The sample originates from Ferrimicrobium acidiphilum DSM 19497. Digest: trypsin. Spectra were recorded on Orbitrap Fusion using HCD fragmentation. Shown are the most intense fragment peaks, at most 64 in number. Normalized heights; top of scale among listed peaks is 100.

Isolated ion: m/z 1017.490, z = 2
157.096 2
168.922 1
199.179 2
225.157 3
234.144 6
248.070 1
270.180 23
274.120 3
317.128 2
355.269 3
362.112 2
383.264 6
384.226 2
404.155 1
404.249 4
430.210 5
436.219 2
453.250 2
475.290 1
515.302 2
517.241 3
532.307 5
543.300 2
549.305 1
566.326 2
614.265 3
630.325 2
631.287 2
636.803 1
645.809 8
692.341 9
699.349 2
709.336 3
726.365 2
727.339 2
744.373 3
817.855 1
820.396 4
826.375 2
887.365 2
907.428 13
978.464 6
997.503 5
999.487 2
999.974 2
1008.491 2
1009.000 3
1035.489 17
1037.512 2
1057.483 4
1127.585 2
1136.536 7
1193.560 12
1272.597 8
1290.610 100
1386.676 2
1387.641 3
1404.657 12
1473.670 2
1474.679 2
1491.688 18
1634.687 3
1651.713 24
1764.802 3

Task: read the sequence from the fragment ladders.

With a charge of 2+, the precursor at m/z 1017.490 amounts to 2032.965 Da as a neutral molecule.

y ladder from the C-terminus, baseline water + proton = 19.018:
y2 234.144: +215.126 = possibly K + S
y4 404.249: +170.105 = possibly A + V, or G + L/I
y5 475.290: +71.041 = A
y6 532.307: +57.017 = G
y7 692.341: +160.034 = C(+57.02)
y8 820.396: +128.055 = Q
y9 907.428: +87.032 = S
y10 978.464: +71.036 = A
y11 1035.489: +57.025 = G
y12 1136.536: +101.047 = T
y13 1193.560: +57.024 = G
y14 1290.610: +97.050 = P
y15 1404.657: +114.047 = N
y16 1491.688: +87.031 = S
y17 1651.713: +160.025 = C(+57.02)
y18 1764.802: +113.089 = L/I
Subtracting the last y ion from MH+: 269.17 = possibly L/I + R

Starting from a proton (1.007), the b series reads from the N-terminus:
b ion 157.096: +156.089 = possibly R, or G + V
b ion 270.180: +113.084 = L/I
b ion 383.264: +113.084 = L/I
b ion 543.300: +160.036 = C(+57.02)
b ion 630.325: +87.025 = S
b ion 744.373: +114.048 = N
b ion 999.487: +255.114 = a gap, not read here

That gives <156.089>LLC[Carbamidomethyl]SNPGTGASQC[Carbamidomethyl]GA<170.105><215.126>; these steps do not settle the rest. Any L could be I.

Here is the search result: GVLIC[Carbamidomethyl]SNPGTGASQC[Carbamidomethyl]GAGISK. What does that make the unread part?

- GV: calculated 156.090, observed 156.089
- GI: calculated 170.106, observed 170.105
- SK: calculated 215.127, observed 215.126
The peptide's calculated mass is 2032.967 Da.

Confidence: 0.99
Ion assignments:
b2 157.10
y2 234.14
int. C[Carbamidomethyl]S 248.07
b3 270.18
int. IC[Carbamidomethyl] 274.12
a4 355.27
int. C[Carbamidomethyl]SN 362.11
b4 383.26
y4 404.25
y5 475.29
a5 515.30
y6 532.31
b5 543.30
b6 630.33
y14-18^2 636.80
y14^2 645.81
y7 692.34
b7-18 726.37
b7-17 727.34
b7 744.37
y17-17^2 817.86
y8 820.40
y17^2 826.38
y9 907.43
y10 978.46
b10 999.49
prec-18^2 1008.49
prec-18^2 13C 1009.00
y11 1035.49
y12 1136.54
y13 1193.56
y14-18 1272.60
y14 1290.61
y15-17 1387.64
y15 1404.66
y16-18 1473.67
y16-17 1474.68
y16 1491.69
y17-17 1634.69
y17 1651.71
y18 1764.80